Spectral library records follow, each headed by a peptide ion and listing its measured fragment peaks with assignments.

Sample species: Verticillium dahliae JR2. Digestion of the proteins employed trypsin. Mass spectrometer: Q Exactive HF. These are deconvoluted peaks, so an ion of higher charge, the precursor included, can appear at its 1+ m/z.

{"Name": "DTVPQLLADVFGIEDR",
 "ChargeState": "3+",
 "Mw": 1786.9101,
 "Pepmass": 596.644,
 "peaks": [[129.102, 2], [133.086, 5], [134.567, 2], [143.118, 5, "int GI-CO"], [144.066, 6], [152.732, 1], [158.092, 2, "y1-NH3"], [171.113, 3, "int GI"], [175.120, 25, "y1"], [187.071, 2, "int AD"], [187.107, 2], [189.087, 9, "a2"], [195.123, 1], [198.124, 5, "int PQ-CO"], [199.072, 16, "b2-H2O"], [205.097, 2, "int FG"], [217.083, 17, "b2"], [219.150, 3], [224.691, 2], [226.095, 1], [226.119, 42, "int PQ"], [239.094, 1], [240.092, 2], [243.147, 2], [273.118, 2, "y2-NH3"], [286.009, 2], [290.146, 14, "y2"], [298.140, 20, "b3-H2O"], [300.065, 2], [300.156, 6, "int LAD"], [311.126, 6], [311.209, 2], [339.203, 37, "int PQL"], [355.069, 2], [356.071, 6], [357.067, 12], [368.685, 5, "y6^2+"], [413.241, 2, "int LLAD"], [419.189, 20, "y3"], [452.287, 12, "int PQLL"], [454.229, 3], [495.329, 1], [523.322, 6, "int PQLLA"], [532.274, 16, "y4"], [537.257, 1], [554.253, 2], [567.311, 2], [589.295, 100, "y5"], [620.341, 2], [621.334, 2], [636.335, 2, "b6-H2O"], [638.350, 42, "int PQLLAD"], [654.344, 7, "b6"], [736.363, 73, "y6"], [738.386, 2], [749.412, 2, "b7-H2O"], [835.427, 11, "y7"], [948.044, 2], [950.465, 12, "y8"], [951.456, 6], [1021.495, 21, "y9"], [1134.577, 12, "y10"], [1247.661, 13, "y11"]]}
P(correct): 99%

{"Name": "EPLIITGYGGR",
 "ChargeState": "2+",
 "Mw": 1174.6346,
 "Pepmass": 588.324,
 "peaks": [[84.045, 3, "E-H2O immonium"], [84.081, 6], [86.097, 100, "L/I immonium"], [86.103, 3], [101.072, 5], [102.056, 3, "a1"], [110.072, 35], [120.081, 20], [129.103, 11], [130.087, 3], [136.076, 16, "Y immonium"], [143.118, 6], [147.113, 6], [158.092, 2, "y1-NH3"], [159.093, 3], [173.128, 2], [175.120, 11, "y1"], [178.134, 3], [181.097, 10], [183.149, 3, "int PL-CO"], [185.165, 16], [197.130, 2, "int IT-H2O"], [199.107, 7, "a2"], [199.181, 42, "int LI-CO"], [200.139, 9], [201.123, 2], [209.092, 11, "b2-H2O"], [211.145, 7, "int PL"], [213.160, 9], [215.139, 3, "int IT"], [222.667, 8], [223.155, 19], [226.117, 2], [227.104, 3, "b2"], [227.175, 6, "int LI"], [233.164, 3], [235.107, 3], [251.150, 6], [278.114, 2, "int GYG"], [289.163, 6, "y3"], [294.182, 24], [305.375, 2], [322.178, 4, "b3-H2O"], [324.225, 3], [329.192, 3], [334.141, 3], [340.184, 3, "b3"], [402.236, 16], [407.266, 40], [435.262, 20, "b4-H2O"], [452.228, 3, "y4"], [453.273, 2, "b4"], [509.245, 31, "y5"], [610.294, 86, "y6"], [685.359, 6], [698.369, 7], [705.366, 3, "y7-H2O"], [723.378, 94, "y7"], [755.883, 8], [812.422, 6], [836.457, 27, "y8"], [949.540, 11, "y9"], [962.464, 6], [963.484, 2]]}
P(correct): 99%